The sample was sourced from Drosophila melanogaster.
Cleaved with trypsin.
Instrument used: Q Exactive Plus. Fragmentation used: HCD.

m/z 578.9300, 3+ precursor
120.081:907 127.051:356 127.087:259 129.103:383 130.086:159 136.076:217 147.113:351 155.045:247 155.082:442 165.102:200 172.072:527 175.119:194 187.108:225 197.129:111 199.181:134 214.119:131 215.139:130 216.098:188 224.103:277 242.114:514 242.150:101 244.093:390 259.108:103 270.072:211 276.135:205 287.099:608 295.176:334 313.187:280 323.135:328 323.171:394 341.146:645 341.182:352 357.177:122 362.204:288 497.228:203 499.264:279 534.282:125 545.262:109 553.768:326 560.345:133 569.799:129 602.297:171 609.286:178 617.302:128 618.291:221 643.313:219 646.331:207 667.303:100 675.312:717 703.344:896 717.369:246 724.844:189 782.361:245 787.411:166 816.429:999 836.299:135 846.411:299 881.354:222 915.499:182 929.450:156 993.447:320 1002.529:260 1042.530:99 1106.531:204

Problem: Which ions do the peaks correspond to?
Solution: y1 (147.113) | y3 (362.204) | y4 (499.264) | y5 (646.331) | y6 (717.369) | y7 (846.411) | y8 (993.447) | y8++ (497.228) | y9 (1106.531) | y9++ (553.768) | y10++ (618.291) | y11++ (675.312) | y12++ (724.844) | y13++ (782.361) | b2 (172.072) | b3 (287.099) | y1-H2O (129.103) | y1-NH3 (130.086) | y8-CH4SO (929.450) | y9-CH4SO (1042.530) | y9-NH3++ (545.262) | y10-H2O++ (609.286) | y11-CH4SO++ (643.313) | b2-NH3 (155.045) | b3-NH3 (270.072) | NEL internal (357.177) | imm F (120.081)

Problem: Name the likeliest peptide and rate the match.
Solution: GNDVNELM(ox)EAFHSQK
Probability correct: 99%

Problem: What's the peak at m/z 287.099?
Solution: m/z 287.099 is assigned as b3, that is, the first 3 residues (GND), charge 1+.

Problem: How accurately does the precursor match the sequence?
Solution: The theoretical value, m/z 578.9299, yields a relative error of +0.2 ppm.